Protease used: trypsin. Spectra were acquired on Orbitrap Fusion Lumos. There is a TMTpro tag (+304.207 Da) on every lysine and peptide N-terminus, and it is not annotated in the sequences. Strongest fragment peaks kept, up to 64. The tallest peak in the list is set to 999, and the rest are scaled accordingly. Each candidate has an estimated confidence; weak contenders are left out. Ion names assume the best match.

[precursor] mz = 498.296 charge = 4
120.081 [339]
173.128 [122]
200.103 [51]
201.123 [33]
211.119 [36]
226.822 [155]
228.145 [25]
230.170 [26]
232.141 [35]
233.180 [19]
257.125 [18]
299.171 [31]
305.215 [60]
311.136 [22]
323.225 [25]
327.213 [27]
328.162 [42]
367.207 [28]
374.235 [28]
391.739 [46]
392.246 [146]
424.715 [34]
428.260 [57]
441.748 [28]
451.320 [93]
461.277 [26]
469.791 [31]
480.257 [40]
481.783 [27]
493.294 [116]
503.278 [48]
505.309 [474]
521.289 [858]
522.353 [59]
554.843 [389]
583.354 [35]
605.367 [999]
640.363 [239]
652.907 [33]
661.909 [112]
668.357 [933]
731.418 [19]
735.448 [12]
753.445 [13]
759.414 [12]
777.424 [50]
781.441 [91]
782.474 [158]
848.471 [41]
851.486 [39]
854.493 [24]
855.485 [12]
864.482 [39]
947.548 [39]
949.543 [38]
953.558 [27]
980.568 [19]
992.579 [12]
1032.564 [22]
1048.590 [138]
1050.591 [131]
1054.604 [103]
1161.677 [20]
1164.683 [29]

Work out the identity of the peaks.
451.320 y1 +K; 522.353 y2 +A; 782.474 y4 +PY; 391.739 y4^2+; 469.791 y5^2+ +R; 505.309 y6^2+ +A; 554.843 y7^2+ +V; 605.367 y8^2+ +T; 661.909 y9^2+ +I; 735.448 y10^2+ +F; 392.246 b1 +S; 521.289 b2 +E; 668.357 b3 +F; 781.441 b4 +I; 461.277 y5-NH3^2+; 992.579 y6-NH3; 652.907 y9-H2O^2+; 503.278 b2-H2O; 864.482 b5-H2O; 493.294 a2; 640.363 a3; 753.445 a4; 173.128 internal TV-CO; 201.123 internal TV; 228.145 internal AR; 327.213 internal VAR; 428.260 internal TVAR; 120.081 imm. F; 305.215 whole tag

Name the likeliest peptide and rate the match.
{"SEFITVARPYAK": 0.99}

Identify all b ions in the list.
b1, b2, b3 and b4.